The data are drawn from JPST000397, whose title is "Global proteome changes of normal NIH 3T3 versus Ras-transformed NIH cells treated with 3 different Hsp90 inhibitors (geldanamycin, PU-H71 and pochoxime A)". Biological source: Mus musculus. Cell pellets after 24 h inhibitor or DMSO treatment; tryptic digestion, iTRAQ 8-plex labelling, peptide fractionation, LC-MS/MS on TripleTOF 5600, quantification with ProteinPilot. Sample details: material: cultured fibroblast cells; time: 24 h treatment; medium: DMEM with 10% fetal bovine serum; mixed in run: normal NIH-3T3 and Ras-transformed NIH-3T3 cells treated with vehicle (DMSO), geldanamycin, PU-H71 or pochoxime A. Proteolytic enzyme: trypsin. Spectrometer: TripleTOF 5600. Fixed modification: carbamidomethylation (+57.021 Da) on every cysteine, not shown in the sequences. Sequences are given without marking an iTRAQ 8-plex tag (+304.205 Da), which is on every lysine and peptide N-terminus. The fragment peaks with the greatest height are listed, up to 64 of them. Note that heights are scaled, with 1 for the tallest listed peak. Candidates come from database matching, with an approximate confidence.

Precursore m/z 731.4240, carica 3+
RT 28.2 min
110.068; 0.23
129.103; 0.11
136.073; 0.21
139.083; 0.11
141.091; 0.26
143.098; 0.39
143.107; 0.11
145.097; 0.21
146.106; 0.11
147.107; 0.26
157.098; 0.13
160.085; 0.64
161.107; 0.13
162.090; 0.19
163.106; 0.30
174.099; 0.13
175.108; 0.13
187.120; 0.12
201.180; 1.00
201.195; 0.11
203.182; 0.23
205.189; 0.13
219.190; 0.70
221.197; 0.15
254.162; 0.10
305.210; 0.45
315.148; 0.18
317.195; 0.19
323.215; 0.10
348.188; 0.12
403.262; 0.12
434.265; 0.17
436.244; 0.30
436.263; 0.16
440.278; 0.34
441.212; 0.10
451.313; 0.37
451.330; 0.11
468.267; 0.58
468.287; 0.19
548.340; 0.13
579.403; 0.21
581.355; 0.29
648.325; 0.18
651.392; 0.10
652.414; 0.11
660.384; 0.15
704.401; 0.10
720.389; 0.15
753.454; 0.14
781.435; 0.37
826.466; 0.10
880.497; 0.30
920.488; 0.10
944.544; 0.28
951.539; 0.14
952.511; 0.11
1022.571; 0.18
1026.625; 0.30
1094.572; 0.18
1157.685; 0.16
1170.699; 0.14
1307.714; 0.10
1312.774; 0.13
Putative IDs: {"YLAEVAAGDDKK": "very strong"}
PTMs: only the fixed ones; Monoisotopic mass: 2191.2617 Da; Precursor mass error: -5.2 ppm; Bond coverage: 7 of 11; Protein: 14-3-3 protein zeta/delta (Ywhaz, P63101); Precursor neutral mass: 2191.250 Da; Order not shown by the fragments: A3-E4, G8-K11
Ions assigned:
* 451.313 = y1 +K
* 1170.699 = y5
* 1312.774 = y7 +AA
* 468.267 = b1 +Y
* 581.355 = b2 +L
* 781.435 = b4 +AE
* 880.497 = b5 +V
* 951.539 = b6 +A
* 1022.571 = b7 +A
* 548.340 = y4-H2O++
* 440.278 = a1
* 136.073 = imm Y
* 305.210 = cleaved tag